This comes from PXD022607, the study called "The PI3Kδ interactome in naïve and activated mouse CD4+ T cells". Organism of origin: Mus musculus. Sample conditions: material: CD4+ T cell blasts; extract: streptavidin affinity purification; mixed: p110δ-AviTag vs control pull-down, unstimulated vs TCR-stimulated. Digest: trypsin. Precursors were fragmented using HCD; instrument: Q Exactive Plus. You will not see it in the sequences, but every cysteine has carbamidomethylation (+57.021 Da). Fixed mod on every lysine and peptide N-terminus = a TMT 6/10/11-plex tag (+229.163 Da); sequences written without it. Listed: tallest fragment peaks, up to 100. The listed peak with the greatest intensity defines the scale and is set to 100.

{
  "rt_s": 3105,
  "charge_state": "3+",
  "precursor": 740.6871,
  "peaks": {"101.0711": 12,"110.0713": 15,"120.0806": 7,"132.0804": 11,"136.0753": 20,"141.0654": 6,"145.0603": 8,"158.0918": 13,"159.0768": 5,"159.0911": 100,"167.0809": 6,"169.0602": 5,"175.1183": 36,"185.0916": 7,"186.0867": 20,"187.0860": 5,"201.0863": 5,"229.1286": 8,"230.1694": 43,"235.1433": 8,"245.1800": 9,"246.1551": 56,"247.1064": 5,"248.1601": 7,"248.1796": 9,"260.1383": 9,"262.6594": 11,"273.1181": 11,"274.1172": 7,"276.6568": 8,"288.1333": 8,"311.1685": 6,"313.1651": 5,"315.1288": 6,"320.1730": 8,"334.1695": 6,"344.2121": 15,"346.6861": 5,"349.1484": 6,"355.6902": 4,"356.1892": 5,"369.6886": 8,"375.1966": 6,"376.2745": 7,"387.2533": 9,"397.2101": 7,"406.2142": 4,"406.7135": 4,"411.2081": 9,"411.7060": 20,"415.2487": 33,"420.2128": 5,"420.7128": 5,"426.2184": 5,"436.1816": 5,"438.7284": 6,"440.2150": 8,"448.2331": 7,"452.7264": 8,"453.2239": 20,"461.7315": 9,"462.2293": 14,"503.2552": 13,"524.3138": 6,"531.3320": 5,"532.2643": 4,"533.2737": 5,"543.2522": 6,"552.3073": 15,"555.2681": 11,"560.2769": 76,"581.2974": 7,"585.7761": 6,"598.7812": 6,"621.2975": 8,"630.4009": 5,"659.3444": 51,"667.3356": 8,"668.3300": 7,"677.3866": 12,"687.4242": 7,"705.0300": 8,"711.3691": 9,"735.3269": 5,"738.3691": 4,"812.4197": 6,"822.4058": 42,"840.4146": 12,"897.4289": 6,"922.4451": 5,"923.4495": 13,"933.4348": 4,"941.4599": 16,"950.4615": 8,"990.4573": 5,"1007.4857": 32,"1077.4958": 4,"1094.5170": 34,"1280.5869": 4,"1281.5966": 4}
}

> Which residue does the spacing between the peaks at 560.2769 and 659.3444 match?
Gap 99.0675: valine (V), residue mass 99.0684.

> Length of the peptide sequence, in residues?
Its length is 19 residues.

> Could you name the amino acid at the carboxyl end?
R, that is, arginine.

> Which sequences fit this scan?
NAHS[+27.9949]ATTWSGQYVGGAEAR [very likely]

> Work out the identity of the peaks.
| m/z | ion |
|---|---|
| 175.1183 | y1 |
| 246.1551 | y2 |
| 375.1966 | y3 |
| 503.2552 | y5 |
| 560.2769 | y6 |
| 659.3444 | y7 |
| 822.4058 | y8 |
| 411.7060 | y8^2 |
| 950.4615 | y9 |
| 1007.4857 | y10 |
| 1094.5170 | y11 |
| 1280.5869 | y12 |
| 344.2121 | b1 |
| 415.2487 | b2 |
| 552.3073 | b3 |
| 276.6568 | b3^2 |
| 667.3356 | b4 |
| 334.1695 | b4^2 |
| 738.3691 | b5 |
| 369.6886 | b5^2 |
| 420.2128 | b6^2 |
| 158.0918 | y1-NH3 |
| 229.1286 | y2-NH3 |
| 543.2522 | y6-NH3 |
| 933.4348 | y9-NH3 |
| 990.4573 | y10-NH3 |
| 1077.4958 | y11-NH3 |
| 411.2081 | b6-H2O^2 |
| 461.7315 | b7-H2O^2 |
| 598.7812 | b9-NH3^2 |
| 387.2533 | a2 |
| 524.3138 | a3 |
| 145.0603 | int(SG) |
| 186.0867 | int(GQ) |
| 201.0863 | int(AE) |
| 260.1383 | int(TW-CO) |
| 273.1181 | int(SGQ) |
| 274.1172 | int(WS) |
| 288.1333 | int(TW) |
| 315.1288 | int(GGAE) |
| 349.1484 | int(GQY) |
| 436.1816 | int(SGQY) |
| 101.0711 | imm. Q |
| 110.0713 | imm. H |
| 136.0753 | imm. Y |
| 159.0911 | imm. W |
| 230.1694 | intact tag |
| 1281.5966 | y12 iso1 |

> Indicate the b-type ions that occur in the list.
b1, b2, b3, b4, b5 and b6.